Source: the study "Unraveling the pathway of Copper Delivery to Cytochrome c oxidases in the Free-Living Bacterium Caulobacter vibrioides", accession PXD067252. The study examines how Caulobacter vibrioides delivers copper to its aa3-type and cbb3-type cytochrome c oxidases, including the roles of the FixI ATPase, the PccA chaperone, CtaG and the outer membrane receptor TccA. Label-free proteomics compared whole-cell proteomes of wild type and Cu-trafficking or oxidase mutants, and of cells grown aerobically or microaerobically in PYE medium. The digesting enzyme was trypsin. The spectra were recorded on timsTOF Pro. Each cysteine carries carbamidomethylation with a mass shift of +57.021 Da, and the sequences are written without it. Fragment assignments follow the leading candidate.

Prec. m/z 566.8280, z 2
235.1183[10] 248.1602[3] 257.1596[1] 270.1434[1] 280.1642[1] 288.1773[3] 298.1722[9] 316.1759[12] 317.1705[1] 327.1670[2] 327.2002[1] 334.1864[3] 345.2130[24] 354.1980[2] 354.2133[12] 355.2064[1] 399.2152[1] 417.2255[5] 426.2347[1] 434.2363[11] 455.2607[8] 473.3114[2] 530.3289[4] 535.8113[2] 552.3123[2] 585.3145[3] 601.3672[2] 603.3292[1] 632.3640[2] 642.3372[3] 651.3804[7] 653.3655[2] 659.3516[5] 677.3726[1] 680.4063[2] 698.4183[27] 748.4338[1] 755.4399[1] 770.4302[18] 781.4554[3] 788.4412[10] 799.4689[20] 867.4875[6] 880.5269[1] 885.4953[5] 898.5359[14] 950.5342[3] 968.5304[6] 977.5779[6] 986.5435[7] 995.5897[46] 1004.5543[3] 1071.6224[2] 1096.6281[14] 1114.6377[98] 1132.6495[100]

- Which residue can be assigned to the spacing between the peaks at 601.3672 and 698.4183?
  A residue mass of 97.0528, that of proline (P), matches the observed gap of 97.0511.

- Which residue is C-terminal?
  Lysine, symbol K.

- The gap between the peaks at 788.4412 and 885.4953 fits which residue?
  Gap of 97.0541 observed, consistent with residue mass 97.0528 for proline (P).

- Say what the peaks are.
  248.16 y2 +TK, 345.21 y3 +P, 473.31 y4 +K, 530.33 y5 +G, 601.37 y6 +A, 698.42 y7 +P, 799.47 y8 +T, 898.54 y9 +V, 995.59 y10 +P, 235.12 b2 +HP, 334.19 b3 +V, 603.33 b6 +TPA, 788.44 b8 +GK, 885.50 b9 +P, 986.54 b10 +T, 327.20 y3-H2O, 680.41 y7-H2O, 781.46 y8-H2O, 880.53 y9-H2O, 977.58 y10-H2O, 316.18 b3-H2O, 417.23 b4-H2O, 585.31 b6-H2O, 642.34 b7-H2O, 770.43 b8-H2O, 867.49 b9-H2O, 968.53 b10-H2O, 1132.65 prec, 257.16 internal-AGK, 270.14 internal-TPA, 327.17 internal-TPAG, 354.21 internal-PAGK, 552.31 internal-PAGKPT

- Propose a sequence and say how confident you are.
  1) HPVTPAGKPTK [confident, 99%]